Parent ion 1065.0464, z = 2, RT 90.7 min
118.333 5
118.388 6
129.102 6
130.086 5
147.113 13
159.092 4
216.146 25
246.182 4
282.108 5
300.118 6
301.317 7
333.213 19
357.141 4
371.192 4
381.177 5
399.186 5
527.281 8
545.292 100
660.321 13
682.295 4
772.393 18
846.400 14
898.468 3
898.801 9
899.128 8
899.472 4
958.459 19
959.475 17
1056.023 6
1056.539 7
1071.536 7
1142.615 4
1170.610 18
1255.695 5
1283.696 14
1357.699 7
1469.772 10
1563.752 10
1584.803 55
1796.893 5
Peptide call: GRISVGSDADLVIWDPDSVK, 99%
Mods: none
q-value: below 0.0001
Source protein: Dihydropyrimidinase-related protein 2 (Dpysl2, O08553)
Protein's organism: Mus musculus
Explained peaks:
129.102  y1-H2O
130.086  y1-NH3
147.113  y1
159.092  W immonium
246.182  y2
282.108  PDS-H2O internal
300.118  PDS internal
333.213  y3
399.186  PDSV internal
527.281  y5-H2O
545.292  y5
660.321  y6
772.393  b8
846.400  y7
958.459  b10
959.475  y8
1056.539  parent-NH3++
1071.536  b11
1142.615  a12
1170.610  b12
1255.695  a13
1283.696  b13
1357.699  y12
1469.772  b14
1584.803  b15
1796.893  b17

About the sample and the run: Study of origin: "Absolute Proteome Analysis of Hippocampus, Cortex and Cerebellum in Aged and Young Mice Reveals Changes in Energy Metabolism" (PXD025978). The specimen is from Mus musculus. Conditions of this sample: strain: C57BL/10J; extract: SDS lysate, MED FASP LysC and trypsin digest. The protease used was trypsin. The spectra come from Q Exactive HF, and fragmentation was by HCD.